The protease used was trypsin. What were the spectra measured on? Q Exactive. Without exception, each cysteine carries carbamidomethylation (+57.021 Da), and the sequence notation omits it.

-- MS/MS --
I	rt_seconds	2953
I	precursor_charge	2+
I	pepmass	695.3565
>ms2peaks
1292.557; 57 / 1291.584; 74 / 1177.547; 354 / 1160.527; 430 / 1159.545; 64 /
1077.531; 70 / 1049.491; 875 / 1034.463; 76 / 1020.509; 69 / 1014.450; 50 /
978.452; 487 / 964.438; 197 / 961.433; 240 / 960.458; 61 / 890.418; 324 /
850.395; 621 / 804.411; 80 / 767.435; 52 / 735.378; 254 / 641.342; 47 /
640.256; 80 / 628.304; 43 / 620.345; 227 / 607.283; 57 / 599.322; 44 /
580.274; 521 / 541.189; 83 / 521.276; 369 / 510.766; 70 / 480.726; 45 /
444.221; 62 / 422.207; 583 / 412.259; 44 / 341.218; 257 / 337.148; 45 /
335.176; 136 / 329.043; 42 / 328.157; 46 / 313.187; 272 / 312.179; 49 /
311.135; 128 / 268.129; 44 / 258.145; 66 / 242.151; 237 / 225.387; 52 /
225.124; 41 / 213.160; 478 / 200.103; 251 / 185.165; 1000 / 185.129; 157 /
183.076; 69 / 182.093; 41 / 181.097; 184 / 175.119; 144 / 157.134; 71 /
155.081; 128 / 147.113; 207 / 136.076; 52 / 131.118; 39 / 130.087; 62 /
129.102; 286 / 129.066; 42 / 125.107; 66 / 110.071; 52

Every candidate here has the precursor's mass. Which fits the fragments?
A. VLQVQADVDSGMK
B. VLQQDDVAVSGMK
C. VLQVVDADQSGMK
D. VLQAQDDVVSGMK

D, VLQAQDDVVSGMK. Matches among the b and y ions: 7 for A, 8 for B, 7 for C and 13 for D.

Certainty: 99%
Peak annotations: y1-H2O (129.102), y1-NH3 (130.087), y1 (147.113), a2 (185.165), internal-QA (200.103), b2 (213.160), internal-LQ (242.151), internal-LQA (313.187), y3 (335.176), b3 (341.218), b4 (412.259), y4 (422.207), y9-H2O 2+ (480.726), y5 (521.276), y11-H2O 2+ (580.274), y6 (620.345), y7 (735.378), y8 (850.395), y9-H2O (960.458), y9-NH3 (961.433), y9 (978.452), y10 (1049.491), y11-H2O (1159.545), y11-NH3 (1160.527), y11 (1177.547)